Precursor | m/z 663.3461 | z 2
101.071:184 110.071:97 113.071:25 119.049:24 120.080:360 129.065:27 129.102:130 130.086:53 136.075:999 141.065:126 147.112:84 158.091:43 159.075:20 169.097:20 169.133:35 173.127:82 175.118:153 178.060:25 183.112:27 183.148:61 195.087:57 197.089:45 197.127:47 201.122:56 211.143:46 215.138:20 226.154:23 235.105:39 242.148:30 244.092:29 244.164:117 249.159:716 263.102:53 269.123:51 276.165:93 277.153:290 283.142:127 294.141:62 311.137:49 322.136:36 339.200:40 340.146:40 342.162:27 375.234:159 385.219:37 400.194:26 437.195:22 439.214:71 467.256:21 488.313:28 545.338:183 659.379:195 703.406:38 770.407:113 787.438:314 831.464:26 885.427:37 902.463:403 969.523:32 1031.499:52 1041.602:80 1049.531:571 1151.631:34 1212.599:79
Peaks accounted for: 136.075: imm. Y; 249.159: a2; 1049.531: y9; 902.463: y8; 120.080: imm. F; 787.438: y7; 277.153: b2; 659.379: y6; 101.071: imm. Q; 545.338: y5; 375.234: y3; 175.118: y1; 283.142: int. YF-CO; 770.407: y7-NH3; 276.165: y2; 173.127: int. VT-CO; 1212.599: y10; 201.122: int. VT; 263.102: int. FD; 311.137: int. YF; 158.091: y1-NH3; 235.105: int. FD-CO; 385.219: y7-H2O++; 244.092: int. DQ; 488.313: y4; 183.112: int. VT-H2O
Candidate sequences:
- IYFDQNGIVTR | 99%
Mods: none
Chemical formula: C60H92N16O18
Calculated mass: 1324.6776 Da
Backbone bonds with an ion: 10 of 10
Precursor neutral mass: 1324.678 Da

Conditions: Proteolysis was carried out with trypsin. MS instrument: Q Exactive. Where isotope peaks gave a fragment's charge, it was converted to its singly charged m/z.